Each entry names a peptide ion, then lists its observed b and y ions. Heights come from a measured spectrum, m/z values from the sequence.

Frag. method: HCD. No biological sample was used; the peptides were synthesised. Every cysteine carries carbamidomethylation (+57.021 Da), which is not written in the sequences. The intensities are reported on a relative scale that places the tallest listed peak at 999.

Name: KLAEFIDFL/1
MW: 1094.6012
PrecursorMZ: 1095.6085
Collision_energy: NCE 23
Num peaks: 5
442.266 137 b4
589.334 252 b5
702.419 626 b6
817.445 929 b7
964.514 999 b8

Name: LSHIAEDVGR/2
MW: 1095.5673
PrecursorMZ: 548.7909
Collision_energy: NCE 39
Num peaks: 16
175.119 209 y1
201.123 15 b2
232.140 54 y2
331.209 762 y3
338.182 452 b3
446.236 159 y4
448.733 107 y8 2+
451.266 20 b4
492.249 33 y9 2+
522.303 5 b5
575.278 143 y5
646.315 999 y6
759.400 673 y7
766.373 5 b7
896.458 54 y8
983.490 30 y9

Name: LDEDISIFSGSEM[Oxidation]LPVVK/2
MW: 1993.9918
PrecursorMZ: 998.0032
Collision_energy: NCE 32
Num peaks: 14
147.113 196 y1
229.118 568 b2
246.181 157 y2
358.161 205 b3
442.302 999 y4
473.188 899 b4
555.386 133 y5
586.272 98 b5
673.304 190 b6
975.518 236 y9
1062.550 420 y10
1209.618 388 y11
1322.702 149 y12
1409.734 253 y13

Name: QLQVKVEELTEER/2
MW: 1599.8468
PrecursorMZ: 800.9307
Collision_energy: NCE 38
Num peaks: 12
175.119 818 y1
242.150 657 b2
304.162 475 y2
370.208 675 b3
534.252 80 y4
647.336 280 y5
776.378 349 y6
905.421 721 y7
1004.490 999 y8
1132.584 778 y9
1231.653 337 y10
1359.711 187 y11

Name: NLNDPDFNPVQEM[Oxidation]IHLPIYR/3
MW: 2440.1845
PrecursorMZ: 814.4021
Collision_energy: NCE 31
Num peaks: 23
175.119 227 y1
228.134 640 b2
338.182 59 y2
342.177 129 b3
457.204 85 b4
548.319 999 y4
594.316 60 y9 2+
658.345 109 y10 2+
661.403 320 y5
756.406 684 y12 2+
798.462 285 y6
813.427 211 y13 2+
886.961 155 y14 2+
911.546 123 y7
944.475 78 y15 2+
993.001 357 y16 2+
1050.515 65 y17 2+
1058.582 91 y8
1107.536 58 y18 2+
1187.624 189 y9
1315.683 135 y10
1511.804 137 y12
1625.847 49 y13